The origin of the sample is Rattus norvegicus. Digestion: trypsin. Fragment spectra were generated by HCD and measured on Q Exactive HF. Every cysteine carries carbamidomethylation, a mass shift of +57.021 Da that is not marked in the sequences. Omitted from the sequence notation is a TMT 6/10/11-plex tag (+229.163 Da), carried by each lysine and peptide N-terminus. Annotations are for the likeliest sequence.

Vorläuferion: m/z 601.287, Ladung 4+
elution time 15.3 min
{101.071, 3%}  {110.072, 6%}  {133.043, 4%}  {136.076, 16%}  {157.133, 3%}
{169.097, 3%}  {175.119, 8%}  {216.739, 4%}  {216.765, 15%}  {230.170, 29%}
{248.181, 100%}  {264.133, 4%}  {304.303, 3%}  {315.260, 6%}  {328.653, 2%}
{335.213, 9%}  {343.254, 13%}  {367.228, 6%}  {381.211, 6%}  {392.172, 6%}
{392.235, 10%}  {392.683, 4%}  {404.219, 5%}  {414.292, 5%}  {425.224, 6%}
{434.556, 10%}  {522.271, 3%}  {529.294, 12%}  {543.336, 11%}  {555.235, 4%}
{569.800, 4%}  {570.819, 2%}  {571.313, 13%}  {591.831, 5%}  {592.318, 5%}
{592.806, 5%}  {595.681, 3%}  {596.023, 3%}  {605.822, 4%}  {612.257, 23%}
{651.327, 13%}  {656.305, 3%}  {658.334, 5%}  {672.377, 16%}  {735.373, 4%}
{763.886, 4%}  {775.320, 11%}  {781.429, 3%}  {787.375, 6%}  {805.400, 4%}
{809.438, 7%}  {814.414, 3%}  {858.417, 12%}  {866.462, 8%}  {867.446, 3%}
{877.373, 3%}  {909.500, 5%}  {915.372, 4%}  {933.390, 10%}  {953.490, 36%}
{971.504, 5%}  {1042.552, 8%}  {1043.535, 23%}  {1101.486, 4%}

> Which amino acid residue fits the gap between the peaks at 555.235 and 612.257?
The spacing comes out at 57.022. That corresponds to glycine (G), residue mass 57.021.

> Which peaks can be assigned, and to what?
- 101.07: Imm-Q
- 110.07: Imm-H
- 133.04: Imm-C(cam)
- 136.08: Imm-Y
- 175.12: y1
- 230.17: whole tag
- 264.13: b2(2+)
- 328.65: b3(2+)
- 367.23: b1
- 381.21: b5(3+)
- 392.17: y3
- 392.68: b4(2+)
- 434.56: b6(3+)
- 555.24: y4
- 571.31: b5(2+)
- 612.26: y5
- 651.33: b6(2+)
- 656.31: b3
- 735.37: b8(2+)
- 763.89: b9(2+)
- 775.32: y6
- 805.40: b10-18(2+)
- 814.41: b10(2+)
- 915.37: y8-18
- 933.39: y8
- 1101.49: y10

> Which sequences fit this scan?
HCEQKCPAGTYGYGCR
Probability correct: 0.99
Also possible: nothing close

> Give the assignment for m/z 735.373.
The annotation at m/z 735.373 is b8(2+), which stands for the first 8 residues (HCEQKCPA), charge 2+.